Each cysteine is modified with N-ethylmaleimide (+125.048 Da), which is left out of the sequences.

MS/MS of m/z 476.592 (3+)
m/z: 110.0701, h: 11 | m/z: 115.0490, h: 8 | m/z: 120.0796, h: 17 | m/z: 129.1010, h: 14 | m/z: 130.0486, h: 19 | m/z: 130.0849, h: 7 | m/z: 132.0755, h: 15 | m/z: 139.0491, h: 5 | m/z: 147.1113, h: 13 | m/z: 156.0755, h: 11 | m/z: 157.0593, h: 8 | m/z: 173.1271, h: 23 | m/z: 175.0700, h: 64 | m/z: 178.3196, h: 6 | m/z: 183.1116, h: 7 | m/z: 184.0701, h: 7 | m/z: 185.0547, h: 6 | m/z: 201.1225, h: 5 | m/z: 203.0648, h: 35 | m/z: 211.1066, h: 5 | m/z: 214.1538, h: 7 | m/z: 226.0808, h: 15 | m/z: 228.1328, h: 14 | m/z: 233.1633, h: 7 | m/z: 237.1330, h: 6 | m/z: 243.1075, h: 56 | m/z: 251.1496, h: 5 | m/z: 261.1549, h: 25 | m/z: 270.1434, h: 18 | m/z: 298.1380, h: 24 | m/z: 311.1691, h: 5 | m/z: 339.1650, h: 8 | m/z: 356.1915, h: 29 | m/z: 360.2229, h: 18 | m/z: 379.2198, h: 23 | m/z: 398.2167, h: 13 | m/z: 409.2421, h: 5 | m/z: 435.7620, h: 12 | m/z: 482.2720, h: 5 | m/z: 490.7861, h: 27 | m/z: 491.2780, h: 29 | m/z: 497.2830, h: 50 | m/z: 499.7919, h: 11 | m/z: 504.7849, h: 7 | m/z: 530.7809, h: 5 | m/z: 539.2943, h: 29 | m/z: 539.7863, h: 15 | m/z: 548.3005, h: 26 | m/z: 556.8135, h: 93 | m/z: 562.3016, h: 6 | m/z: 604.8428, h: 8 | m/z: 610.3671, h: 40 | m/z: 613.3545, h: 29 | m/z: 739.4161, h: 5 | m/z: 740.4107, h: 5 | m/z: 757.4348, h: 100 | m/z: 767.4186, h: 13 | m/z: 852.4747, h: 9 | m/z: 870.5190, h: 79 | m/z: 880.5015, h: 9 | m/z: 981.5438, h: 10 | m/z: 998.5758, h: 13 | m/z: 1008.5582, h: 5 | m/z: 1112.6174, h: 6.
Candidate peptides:
1. DSINQIFLHVNK | 99%
Molecular formula: C64H102N18O19; Explained intensity: 77%; Bonds covered: 10 of 11; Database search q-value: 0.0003; Residues the ladder does not order: D1-S2
Assigned peaks: {"immonium H": 110.0701, "immonium F": 120.0796, "y1-H2O": 129.1010, "y1-NH3": 130.0849, "y1": 147.1113, "int. SI-CO": 173.1271, "a2": 175.0700, "int. SI-H2O": 183.1116, "b2-H2O": 185.0547, "int. SI": 201.1225, "b2": 203.0648, "int. IN": 228.1328, "int. HV": 237.1330, "int. NQ": 243.1075, "int. LH": 251.1496, "y2": 261.1549, "b3-H2O": 298.1380, "int. INQ": 356.1915, "y3": 360.2229, "y6^2": 379.2198, "int. FLH": 398.2167, "y10^3": 409.2421, "y7^2": 435.7620, "y8-NH3^2": 491.2780, "y4": 497.2830, "y8^2": 499.7919, "y9-NH3^2": 548.3005, "y9^2": 556.8135, "y10-NH3^2": 604.8428, "y5": 610.3671, "y10^2": 613.3545, "y6-NH3": 740.4107, "y6": 757.4348, "y7": 870.5190, "y8-NH3": 981.5438, "y8": 998.5758, "y9": 1112.6174}

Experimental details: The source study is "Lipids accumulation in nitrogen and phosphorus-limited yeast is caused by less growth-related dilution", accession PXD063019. Species listed for the study: Yarrowia lipolytica and Rhodotorula toruloides. Experimental condition: strain: IFO0880; material: cells; method: label-free data-dependent acquisition, Orbitrap Fusion Lumos. The protease used was trypsin. Peptide fragmentation: HCD.